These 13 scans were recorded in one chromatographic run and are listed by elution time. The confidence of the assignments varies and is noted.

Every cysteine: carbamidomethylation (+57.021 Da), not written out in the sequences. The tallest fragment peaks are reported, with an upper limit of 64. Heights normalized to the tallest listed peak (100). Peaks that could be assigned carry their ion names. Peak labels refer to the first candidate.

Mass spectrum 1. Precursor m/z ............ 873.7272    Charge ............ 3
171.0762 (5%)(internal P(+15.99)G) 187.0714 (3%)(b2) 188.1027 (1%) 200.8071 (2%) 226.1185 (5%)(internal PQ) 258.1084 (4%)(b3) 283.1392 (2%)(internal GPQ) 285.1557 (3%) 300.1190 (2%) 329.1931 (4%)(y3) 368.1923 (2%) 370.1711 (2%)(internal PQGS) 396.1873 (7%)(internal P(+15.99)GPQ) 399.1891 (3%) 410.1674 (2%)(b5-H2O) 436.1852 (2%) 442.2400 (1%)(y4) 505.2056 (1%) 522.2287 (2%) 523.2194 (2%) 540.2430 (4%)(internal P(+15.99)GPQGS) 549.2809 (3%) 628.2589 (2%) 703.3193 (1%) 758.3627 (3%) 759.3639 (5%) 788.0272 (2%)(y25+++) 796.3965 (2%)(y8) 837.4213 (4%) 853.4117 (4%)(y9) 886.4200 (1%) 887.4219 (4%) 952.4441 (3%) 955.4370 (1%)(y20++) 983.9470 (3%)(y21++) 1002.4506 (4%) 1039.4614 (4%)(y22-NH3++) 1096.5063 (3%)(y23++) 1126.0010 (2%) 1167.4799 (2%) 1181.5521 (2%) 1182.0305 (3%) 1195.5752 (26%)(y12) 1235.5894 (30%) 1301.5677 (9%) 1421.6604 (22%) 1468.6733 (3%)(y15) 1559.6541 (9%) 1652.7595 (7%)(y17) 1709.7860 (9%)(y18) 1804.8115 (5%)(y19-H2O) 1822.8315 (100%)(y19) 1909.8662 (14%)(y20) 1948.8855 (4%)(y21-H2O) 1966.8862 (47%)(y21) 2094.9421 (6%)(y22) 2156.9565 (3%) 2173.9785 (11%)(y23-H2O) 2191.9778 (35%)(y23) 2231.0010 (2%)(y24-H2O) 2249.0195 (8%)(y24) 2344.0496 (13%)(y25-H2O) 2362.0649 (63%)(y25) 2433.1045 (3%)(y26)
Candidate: EGAP(+15.99)GPQGSP(+15.99)GPSGTDGERGPP(+15.99)GSP(+15.99)GPR [medium]

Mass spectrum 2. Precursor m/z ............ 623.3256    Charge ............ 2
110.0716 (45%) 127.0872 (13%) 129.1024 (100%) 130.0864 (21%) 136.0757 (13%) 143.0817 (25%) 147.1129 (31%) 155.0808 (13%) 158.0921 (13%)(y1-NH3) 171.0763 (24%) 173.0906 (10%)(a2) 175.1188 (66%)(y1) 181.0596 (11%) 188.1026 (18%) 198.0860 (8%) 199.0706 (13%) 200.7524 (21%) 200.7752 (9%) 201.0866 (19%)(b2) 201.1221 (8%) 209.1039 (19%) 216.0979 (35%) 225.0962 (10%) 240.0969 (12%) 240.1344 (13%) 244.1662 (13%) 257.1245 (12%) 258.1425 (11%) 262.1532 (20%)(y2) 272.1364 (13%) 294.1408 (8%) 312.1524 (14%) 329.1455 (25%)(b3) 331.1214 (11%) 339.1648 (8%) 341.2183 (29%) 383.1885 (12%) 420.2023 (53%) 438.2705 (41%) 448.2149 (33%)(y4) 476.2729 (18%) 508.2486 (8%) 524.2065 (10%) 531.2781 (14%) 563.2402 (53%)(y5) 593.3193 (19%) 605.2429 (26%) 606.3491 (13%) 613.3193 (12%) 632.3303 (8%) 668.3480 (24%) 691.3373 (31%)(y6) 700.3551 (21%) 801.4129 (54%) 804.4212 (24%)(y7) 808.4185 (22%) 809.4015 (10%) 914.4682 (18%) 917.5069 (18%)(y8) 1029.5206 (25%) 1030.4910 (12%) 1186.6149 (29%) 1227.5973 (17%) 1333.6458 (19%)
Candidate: AEQLLKN(+0.98)GESR [high]
PTMs: deamidation on N7
Precursor mass error: +0.5 ppm
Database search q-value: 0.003
Order not fixed by the main ion series: A1-E2, G8-E9

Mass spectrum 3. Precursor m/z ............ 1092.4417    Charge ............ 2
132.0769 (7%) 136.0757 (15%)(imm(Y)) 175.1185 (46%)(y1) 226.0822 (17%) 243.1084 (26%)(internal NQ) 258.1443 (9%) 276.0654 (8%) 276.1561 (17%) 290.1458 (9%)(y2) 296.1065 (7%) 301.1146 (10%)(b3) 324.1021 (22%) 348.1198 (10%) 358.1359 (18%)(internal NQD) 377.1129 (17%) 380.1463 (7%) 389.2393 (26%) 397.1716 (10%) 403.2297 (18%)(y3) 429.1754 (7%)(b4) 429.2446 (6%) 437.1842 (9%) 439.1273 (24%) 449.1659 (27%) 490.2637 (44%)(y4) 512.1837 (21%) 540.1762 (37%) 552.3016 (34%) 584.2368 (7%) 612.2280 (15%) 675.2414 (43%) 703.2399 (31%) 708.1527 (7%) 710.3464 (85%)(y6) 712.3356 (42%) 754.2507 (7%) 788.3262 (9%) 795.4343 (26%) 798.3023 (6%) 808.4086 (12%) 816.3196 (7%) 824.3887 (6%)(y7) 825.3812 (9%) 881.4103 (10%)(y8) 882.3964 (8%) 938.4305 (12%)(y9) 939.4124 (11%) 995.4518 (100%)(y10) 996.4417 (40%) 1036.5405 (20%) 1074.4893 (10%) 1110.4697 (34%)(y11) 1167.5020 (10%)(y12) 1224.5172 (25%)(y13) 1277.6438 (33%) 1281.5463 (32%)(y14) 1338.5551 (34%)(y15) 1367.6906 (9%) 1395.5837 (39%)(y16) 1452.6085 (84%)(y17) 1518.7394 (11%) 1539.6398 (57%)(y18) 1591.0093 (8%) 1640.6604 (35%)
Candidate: GENQDTSGGGGGGN(+0.98)GGGNGYSLDR [medium] or GENQDTSGGGGGGNGGGN(+0.98)GYSLDR [very low]

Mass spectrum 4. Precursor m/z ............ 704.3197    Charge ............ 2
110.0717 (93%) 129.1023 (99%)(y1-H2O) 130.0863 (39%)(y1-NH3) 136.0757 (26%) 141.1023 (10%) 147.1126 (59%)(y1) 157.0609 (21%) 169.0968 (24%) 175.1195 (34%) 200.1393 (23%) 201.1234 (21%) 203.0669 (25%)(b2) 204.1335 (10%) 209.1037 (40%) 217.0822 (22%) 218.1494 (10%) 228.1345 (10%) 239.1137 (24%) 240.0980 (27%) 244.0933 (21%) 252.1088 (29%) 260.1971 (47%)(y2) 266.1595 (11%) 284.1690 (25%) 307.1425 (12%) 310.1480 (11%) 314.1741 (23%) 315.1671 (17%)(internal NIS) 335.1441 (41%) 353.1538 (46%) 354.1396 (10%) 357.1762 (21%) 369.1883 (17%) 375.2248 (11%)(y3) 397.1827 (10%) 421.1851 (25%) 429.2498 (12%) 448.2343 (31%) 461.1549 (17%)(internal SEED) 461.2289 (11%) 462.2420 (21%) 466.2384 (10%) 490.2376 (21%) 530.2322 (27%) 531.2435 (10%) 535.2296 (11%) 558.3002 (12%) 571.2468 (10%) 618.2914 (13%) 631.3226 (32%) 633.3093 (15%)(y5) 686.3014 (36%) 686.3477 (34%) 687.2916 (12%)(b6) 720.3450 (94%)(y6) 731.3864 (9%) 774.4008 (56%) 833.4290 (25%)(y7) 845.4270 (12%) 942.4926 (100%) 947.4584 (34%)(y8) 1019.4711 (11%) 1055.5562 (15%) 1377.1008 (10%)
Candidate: SDEQNISEEDIK with an M+1 precursor [high]
PTMs: none
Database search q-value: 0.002
Order not fixed by the main ion series: S1-D2, E3-Q4

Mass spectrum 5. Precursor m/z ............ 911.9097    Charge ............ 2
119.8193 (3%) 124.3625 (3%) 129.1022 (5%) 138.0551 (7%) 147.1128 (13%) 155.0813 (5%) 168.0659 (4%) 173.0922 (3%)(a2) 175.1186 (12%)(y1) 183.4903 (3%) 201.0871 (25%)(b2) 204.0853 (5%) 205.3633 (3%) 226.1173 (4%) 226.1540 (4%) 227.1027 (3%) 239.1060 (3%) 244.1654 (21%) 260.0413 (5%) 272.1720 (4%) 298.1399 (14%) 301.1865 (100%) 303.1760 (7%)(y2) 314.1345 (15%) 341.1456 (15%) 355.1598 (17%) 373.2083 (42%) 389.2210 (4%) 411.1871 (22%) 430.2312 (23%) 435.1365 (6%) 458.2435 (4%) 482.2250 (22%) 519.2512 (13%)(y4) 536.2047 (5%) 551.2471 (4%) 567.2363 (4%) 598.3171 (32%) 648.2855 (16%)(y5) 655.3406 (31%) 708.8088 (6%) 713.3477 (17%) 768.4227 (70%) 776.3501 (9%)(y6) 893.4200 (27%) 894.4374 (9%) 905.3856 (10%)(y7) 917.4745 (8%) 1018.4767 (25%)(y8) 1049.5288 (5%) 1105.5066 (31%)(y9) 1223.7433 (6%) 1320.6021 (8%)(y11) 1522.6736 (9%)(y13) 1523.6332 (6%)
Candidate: AEVSDSQSLEQESEQR with an M+1 precursor [high]
PTMs: none
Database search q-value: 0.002
Order not fixed by the main ion series: A1-E2, S4-D5, S6-Q7, S13-E14

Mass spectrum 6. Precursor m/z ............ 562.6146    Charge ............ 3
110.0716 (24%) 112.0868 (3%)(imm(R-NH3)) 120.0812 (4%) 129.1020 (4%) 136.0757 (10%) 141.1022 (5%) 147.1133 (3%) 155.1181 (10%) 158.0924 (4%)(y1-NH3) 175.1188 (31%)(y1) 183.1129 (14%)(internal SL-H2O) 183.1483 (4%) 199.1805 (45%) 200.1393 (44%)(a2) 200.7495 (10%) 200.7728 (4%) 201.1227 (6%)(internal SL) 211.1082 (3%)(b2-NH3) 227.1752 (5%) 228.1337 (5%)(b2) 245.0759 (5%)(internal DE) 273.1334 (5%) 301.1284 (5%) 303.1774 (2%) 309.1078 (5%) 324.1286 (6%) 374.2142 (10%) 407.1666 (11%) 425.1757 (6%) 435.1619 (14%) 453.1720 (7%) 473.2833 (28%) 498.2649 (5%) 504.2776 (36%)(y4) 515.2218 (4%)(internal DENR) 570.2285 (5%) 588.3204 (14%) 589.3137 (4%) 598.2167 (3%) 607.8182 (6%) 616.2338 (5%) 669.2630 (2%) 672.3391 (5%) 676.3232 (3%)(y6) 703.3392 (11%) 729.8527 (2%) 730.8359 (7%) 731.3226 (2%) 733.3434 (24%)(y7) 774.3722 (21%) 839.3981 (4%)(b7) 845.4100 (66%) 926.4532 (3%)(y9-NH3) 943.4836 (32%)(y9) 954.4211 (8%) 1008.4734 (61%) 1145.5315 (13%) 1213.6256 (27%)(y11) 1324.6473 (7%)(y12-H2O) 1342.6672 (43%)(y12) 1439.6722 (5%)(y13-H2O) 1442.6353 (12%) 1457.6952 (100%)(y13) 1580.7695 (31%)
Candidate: NLDENRPIGGDSLER with an M+1 precursor [high]
PTMs: none
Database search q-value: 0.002
Order not fixed by the main ion series: N1-L2, N5-R6, G10-D11, S12-E14

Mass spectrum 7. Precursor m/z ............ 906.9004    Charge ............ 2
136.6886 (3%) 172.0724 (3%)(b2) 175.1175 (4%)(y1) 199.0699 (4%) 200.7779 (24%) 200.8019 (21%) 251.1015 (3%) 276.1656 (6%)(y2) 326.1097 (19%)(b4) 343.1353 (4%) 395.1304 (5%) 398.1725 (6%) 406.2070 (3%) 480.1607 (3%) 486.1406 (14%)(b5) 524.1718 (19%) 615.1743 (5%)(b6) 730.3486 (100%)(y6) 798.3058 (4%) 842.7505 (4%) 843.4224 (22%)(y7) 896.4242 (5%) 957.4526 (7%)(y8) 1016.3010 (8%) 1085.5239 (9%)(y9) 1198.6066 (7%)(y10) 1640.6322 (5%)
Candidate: GNGN(-17.03)CELQNLPNNETR [low] or GN(-17.03)GNCELQNLPNNETR [very low]

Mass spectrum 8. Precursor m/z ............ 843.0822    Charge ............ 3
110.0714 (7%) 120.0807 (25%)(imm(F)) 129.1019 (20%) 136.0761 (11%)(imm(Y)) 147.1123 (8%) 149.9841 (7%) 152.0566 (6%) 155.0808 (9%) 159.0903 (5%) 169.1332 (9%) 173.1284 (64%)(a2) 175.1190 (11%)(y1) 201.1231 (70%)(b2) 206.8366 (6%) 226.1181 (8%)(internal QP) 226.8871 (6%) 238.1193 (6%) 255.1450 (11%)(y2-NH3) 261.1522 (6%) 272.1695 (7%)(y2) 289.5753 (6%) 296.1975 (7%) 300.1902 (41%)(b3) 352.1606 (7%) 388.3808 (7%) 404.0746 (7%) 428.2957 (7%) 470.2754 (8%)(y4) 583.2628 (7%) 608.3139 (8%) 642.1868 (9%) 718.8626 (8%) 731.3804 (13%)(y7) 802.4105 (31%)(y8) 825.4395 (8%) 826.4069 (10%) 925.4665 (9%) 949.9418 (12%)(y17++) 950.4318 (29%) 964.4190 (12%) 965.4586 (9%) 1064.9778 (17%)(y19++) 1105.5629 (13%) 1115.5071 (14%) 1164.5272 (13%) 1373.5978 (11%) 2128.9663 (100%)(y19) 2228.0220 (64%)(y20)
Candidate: SLVVTEGQPVQLECYAGGFPTPR with a sodium ion in place of a proton (+21.982 Da); the site is not settled [low]

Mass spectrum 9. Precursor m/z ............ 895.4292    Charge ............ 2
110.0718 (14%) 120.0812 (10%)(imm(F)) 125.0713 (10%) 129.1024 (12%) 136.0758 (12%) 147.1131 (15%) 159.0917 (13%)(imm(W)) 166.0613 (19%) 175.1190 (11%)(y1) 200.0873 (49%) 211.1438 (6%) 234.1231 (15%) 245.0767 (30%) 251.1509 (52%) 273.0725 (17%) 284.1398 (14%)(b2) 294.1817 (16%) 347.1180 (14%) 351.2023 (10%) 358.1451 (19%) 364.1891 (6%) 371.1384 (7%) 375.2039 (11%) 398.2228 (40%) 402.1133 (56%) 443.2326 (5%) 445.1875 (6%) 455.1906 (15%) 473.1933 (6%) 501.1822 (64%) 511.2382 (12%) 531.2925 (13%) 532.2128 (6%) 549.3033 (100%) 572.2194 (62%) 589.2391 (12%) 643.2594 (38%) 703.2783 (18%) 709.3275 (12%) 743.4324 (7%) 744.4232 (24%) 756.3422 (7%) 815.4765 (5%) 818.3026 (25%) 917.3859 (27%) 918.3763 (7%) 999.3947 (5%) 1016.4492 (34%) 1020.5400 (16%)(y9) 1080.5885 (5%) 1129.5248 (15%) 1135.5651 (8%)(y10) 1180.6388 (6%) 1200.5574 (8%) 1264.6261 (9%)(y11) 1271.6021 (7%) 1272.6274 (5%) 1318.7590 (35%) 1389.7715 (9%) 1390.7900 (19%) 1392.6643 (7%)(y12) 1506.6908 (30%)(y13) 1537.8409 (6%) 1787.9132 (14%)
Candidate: PWNQEDANEFLSLAR [medium]

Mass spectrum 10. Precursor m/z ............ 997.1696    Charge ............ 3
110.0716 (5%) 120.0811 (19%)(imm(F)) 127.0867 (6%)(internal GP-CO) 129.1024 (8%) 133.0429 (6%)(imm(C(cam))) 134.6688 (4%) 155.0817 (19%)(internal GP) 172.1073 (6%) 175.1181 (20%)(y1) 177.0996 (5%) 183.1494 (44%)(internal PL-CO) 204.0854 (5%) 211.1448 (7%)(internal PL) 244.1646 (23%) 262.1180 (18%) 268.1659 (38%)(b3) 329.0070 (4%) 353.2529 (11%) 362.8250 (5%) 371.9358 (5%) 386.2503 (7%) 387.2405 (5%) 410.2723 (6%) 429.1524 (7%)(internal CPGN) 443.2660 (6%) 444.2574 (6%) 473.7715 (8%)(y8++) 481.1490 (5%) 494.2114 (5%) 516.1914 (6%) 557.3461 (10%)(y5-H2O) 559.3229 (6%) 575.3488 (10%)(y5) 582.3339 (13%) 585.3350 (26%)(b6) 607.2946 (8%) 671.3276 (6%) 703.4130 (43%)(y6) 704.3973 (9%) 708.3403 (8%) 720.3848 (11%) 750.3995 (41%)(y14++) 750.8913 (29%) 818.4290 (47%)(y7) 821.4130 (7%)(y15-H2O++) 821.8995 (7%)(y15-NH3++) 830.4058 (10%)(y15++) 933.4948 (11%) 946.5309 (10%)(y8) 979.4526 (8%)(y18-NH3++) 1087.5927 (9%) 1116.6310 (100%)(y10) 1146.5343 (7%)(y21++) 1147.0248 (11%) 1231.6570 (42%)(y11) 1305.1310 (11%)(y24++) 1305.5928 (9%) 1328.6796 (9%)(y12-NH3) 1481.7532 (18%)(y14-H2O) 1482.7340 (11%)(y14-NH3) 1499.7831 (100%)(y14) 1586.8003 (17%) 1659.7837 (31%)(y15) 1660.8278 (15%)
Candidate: LGPLGFLSTEDTVCPGNN(+0.98)GLKDQSLSIR [fairly high]
PTMs: deamidation on N18
Precursor mass error: +0.2 ppm
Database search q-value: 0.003
Order not fixed by the main ion series: L1-P3, G5-F6, S8-V13, P15-N17, G19-L20, S24-I27

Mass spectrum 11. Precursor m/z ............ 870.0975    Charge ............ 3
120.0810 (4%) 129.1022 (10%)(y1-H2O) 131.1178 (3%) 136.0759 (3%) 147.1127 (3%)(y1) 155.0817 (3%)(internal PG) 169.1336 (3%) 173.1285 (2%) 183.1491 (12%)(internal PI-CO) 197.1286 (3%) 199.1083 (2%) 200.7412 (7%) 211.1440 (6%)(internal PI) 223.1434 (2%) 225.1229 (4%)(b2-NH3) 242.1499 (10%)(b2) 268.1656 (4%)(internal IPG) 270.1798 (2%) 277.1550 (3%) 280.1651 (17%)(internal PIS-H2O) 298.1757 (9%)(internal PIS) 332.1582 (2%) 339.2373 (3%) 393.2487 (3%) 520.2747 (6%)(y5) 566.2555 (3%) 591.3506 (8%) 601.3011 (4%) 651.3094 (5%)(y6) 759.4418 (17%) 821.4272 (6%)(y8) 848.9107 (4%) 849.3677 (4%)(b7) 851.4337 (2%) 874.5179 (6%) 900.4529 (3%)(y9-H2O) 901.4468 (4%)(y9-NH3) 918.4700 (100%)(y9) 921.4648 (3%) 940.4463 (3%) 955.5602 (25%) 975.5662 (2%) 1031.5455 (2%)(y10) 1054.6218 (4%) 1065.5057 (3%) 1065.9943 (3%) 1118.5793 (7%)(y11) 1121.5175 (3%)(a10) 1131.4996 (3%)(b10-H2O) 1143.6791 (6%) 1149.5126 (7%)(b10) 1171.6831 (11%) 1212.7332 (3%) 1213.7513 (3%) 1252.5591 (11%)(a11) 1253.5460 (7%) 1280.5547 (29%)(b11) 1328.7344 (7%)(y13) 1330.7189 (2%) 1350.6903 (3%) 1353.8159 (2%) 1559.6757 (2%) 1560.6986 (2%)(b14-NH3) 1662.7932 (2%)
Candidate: IQLNNEDVNSMPISIPGLMSNTAK with a sodium ion in place of a proton (+21.982 Da); the site is not settled [low]

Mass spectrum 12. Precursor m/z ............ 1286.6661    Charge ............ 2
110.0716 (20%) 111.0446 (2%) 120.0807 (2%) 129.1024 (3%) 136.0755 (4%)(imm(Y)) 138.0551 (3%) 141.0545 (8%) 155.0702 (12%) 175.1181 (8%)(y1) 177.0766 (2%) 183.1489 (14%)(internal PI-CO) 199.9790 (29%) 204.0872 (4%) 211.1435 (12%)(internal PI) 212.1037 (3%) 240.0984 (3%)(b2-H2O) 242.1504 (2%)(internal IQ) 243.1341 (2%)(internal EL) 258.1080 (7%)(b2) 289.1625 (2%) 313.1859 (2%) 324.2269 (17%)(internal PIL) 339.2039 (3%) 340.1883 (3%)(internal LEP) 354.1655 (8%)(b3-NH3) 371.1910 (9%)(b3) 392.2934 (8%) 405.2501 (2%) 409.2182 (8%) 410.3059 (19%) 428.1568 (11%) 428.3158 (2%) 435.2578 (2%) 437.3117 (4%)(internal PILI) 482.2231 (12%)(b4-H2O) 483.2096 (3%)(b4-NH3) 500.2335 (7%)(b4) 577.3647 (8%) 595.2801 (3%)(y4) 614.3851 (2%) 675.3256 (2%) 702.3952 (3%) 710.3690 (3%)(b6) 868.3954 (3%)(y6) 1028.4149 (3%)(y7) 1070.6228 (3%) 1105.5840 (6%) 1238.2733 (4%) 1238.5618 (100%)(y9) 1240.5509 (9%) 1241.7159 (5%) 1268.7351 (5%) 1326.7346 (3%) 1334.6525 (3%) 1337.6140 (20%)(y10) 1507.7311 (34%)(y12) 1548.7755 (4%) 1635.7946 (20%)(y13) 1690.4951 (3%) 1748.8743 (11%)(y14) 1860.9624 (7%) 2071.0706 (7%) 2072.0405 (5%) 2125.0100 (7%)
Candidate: QELEPILIQGLVPLCSWQYER with an M+1 precursor [high]
PTMs: only the fixed ones
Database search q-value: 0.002
Order not fixed by the main ion series: Q1-E2, P5-I6, G10-L11, P13-L14, S16-W17, Q18-E20

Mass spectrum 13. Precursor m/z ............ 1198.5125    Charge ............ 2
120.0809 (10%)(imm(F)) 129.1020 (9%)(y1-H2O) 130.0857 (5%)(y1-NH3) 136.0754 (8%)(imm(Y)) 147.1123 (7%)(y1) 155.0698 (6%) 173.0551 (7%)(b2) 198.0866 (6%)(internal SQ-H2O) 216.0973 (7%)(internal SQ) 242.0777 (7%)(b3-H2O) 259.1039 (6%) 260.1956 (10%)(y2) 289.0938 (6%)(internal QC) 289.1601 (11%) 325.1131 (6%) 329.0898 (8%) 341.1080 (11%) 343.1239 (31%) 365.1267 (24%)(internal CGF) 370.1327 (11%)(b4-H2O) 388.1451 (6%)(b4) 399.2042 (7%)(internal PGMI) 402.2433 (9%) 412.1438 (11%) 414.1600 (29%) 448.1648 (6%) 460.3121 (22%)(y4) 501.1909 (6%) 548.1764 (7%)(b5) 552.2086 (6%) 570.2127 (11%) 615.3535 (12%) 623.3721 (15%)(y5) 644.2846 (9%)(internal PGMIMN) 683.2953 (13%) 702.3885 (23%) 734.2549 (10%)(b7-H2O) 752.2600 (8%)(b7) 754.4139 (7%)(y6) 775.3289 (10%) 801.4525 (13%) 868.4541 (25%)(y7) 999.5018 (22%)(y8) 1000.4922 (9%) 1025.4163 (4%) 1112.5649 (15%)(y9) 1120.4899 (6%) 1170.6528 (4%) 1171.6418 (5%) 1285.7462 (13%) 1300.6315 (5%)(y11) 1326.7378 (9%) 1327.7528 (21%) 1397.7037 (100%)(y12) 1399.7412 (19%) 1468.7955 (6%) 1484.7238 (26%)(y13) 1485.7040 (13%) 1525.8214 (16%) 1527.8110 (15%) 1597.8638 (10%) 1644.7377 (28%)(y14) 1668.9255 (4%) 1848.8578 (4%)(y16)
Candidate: N(+0.98)GSQCGFCSPGMIMNMYSLLK [high]
PTMs: deamidation on N1
Precursor mass error: -1.4 ppm
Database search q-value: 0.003
Order not fixed by the main ion series: N1-G2, S3-Q4, G6-F7, G11-M12, S18-L19

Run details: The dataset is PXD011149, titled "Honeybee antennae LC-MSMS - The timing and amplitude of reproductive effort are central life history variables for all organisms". The biological source of the sample is Apis mellifera. Protein digestion was performed with trypsin. The mass spectrometer used for acquisition was Q Exactive.